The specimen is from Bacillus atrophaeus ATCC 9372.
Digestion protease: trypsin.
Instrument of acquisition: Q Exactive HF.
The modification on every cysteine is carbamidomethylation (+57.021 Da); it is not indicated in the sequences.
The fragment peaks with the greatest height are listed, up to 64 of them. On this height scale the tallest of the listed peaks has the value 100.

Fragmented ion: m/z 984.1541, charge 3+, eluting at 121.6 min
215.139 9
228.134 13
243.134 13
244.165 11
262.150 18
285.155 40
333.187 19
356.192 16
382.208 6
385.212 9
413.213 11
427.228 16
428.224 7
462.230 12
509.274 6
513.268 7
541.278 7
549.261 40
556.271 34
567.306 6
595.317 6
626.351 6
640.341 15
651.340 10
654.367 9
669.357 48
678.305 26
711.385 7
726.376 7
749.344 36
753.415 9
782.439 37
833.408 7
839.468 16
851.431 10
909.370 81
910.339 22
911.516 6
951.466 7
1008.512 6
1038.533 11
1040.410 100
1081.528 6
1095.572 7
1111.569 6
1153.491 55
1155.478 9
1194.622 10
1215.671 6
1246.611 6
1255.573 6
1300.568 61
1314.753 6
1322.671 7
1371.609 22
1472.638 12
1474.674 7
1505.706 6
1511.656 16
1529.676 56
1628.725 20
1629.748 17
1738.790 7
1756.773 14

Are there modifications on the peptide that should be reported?
Negative.

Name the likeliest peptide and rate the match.
1. GVQAAEILGAQGVQVGTAFLMCAESEASR [99%]

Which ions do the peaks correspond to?
262.150 (y2), 333.187 (y3), 462.230 (y4), 549.261 (y5), 678.305 (y6), 749.344 (y7), 909.370 (y8), 1040.410 (y9), 1153.491 (y10), 1300.568 (y11), 1371.609 (y12), 1472.638 (y13), 1529.676 (y14), 1628.725 (y15), 1756.773 (y16), 285.155 (b3), 356.192 (b4), 427.228 (b5), 556.271 (b6), 669.357 (b7), 782.439 (b8), 839.468 (b9), 1095.572 (b12), 1511.656 (y14-H2O), 1738.790 (y16-H2O), 651.340 (b7-H2O), 215.139 (int EI-CO), 228.134 (int VQ), 243.134 (int EI), 413.213 (int QGVQ)

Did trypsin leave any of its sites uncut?
None were missed.

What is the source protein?
Probable nitronate monooxygenase (BATR1942_13470, A0ABN3ZDC5), residues 219 to 247.